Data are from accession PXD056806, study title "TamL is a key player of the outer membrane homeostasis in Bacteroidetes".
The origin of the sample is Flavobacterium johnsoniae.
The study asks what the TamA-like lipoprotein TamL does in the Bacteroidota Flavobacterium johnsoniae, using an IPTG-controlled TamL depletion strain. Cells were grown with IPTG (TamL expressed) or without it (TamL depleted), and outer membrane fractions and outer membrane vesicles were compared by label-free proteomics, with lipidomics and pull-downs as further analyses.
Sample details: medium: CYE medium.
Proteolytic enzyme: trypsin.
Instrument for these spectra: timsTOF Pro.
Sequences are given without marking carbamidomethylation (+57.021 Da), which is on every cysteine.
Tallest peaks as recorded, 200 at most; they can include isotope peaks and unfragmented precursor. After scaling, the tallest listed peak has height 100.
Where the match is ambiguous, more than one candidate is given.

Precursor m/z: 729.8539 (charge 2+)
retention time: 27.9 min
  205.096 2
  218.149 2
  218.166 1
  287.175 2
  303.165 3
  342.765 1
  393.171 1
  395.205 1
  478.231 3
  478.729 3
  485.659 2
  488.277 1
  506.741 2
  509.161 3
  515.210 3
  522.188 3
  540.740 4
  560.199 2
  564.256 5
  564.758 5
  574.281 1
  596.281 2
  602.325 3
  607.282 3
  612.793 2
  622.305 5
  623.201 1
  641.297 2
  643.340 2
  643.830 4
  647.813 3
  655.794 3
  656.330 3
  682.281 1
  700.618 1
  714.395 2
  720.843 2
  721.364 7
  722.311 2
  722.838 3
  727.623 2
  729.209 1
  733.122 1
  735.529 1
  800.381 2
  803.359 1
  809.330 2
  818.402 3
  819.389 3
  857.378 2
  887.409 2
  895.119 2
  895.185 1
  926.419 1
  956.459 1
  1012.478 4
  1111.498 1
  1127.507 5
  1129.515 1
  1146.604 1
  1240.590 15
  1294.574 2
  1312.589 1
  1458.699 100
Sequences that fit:
1) FAIN(+0.98)GHTDNVGNAK (0.99)
Modified residues: deamidation on N4; Elemental formula: C62H95N19O22; Calculated mass: 1457.6899 Da; Mass error: +2.3 ppm; Share of listed intensity explained: 65%; Backbone bonds with an ion: 9 of 13; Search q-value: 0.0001; Stretches of unproven order: F1-A2, I3-N4, T7-D8, V10-G11
Fragment matches:
218.149 → y2+
478.231 → y9++
478.729 → y9++ M+1
488.277 → y5+
506.741 → y10++
564.256 → b11++
564.758 → b11++ M+1
602.325 → y6+
641.297 → b6+
647.813 → y13-NH3++
720.843 → p-H2O++
800.381 → y8-H2O+
818.402 → y8+
857.378 → b8+
1012.478 → y10+
1127.507 → b11+
1240.590 → y12+
1294.574 → b13-H2O+
1312.589 → b13+
1458.699 → p+